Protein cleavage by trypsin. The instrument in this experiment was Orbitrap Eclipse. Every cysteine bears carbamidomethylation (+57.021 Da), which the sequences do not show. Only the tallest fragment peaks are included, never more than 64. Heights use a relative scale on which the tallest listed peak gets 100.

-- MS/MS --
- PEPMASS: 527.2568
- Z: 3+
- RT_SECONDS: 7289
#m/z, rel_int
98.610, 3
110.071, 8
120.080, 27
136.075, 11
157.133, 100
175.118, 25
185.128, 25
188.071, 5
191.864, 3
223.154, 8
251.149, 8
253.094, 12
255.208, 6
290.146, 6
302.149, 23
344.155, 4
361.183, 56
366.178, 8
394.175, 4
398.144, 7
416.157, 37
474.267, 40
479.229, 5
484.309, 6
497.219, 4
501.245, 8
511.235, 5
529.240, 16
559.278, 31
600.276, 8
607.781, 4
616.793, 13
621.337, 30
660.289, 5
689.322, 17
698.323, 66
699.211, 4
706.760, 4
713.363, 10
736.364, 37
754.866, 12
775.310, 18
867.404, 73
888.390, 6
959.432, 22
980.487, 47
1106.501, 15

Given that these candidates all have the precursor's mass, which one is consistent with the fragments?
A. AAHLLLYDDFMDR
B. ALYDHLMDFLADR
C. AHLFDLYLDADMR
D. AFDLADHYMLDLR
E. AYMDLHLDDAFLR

Best fit: B
b and y ion matches: 3 for A, 17 for B, 2 for C, 2 for D and 5 for E.

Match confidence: 99%
Interpreted peaks: y1 at 175.12, y2 at 290.15, y3 at 361.18, y4 at 474.27, y5 at 621.34, y6 at 736.36, y7 at 867.40, y8 at 980.49, y9^2 at 559.28, y10^2 at 616.79, y11^2 at 698.32, y12^2 at 754.87, b2 at 185.13, b5 at 600.28, b6 at 713.36, b8 at 959.43, b9 at 1106.50, y3-NH3 at 344.16, y10-H2O^2 at 607.78, y11-H2O^2 at 689.32, a2 at 157.13, HL-CO internal at 223.15, HL internal at 251.15, DH internal at 253.09, DHL internal at 366.18, YDH internal at 416.16, DHLM internal at 497.22, LYDH internal at 529.24, immonium H at 110.07, immonium F at 120.08, immonium Y at 136.08